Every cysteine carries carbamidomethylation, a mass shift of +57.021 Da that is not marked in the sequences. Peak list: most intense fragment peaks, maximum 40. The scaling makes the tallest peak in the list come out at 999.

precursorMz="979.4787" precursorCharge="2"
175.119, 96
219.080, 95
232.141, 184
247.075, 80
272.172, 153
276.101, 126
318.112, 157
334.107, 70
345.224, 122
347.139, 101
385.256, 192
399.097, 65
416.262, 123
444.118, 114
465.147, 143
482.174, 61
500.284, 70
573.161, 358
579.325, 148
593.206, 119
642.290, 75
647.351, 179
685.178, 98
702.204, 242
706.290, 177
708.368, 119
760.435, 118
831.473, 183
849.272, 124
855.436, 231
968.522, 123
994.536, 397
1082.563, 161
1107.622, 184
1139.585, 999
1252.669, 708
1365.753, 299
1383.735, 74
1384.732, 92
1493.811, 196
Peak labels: y1+ +R 175.119, y2+ +G 232.141, y3+ +L 345.224, y4+ +A 416.262, y5+ +Y 579.325, y6+ +E 708.368, y7+ +F 855.436, y8+ +L 968.522, y9+ +N 1082.563, y10+ +G 1139.585, y11+ +L 1252.669, y12+ +L 1365.753, y13+ +Q 1493.811, b2+ +DM 247.075, b3+ +A 318.112, b4+ +M(ox) 465.147, b5+ +Q 593.206, b6+ +L 706.290, b6-CH4SO+ 642.290, a2+ 219.080, internal M(ox)Q 276.101, internal AM(ox)Q 347.139
Candidate: DMAM(ox)QLLGNLFEYALGR
Confidence in the match: almost certain, 98%
Modifications: oxidation on M4; Chemical formula: C86H136N22O26S2; Error: -0.5 ppm; Explained intensity: 62%; Backbone bonds with an ion: 15 of 16; Source protein: Threonine synthase (thrC, Q0K9F9); Protein positions: 125-141; Protein's organism: Cupriavidus necator; Neutral mass: 1956.943 Da; Order not shown by the fragments: D1-M2

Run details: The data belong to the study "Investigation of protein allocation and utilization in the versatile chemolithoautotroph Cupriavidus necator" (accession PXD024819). Origin (species): Cupriavidus necator H16. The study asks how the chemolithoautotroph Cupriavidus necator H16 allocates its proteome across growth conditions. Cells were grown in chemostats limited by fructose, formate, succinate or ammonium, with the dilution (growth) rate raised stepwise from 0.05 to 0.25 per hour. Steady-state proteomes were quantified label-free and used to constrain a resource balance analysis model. Sample conditions: strain: H16 (DSM 428); genome: GCA_000009285.2; material: whole cells; setting: chemostat steady state; medium: minimal medium, ammonium limitation (fructose carbon source); dilution rate: 0.20 per hour. The sample was digested using trypsin. Spectra from Q Exactive HF, fragmentation method HCD.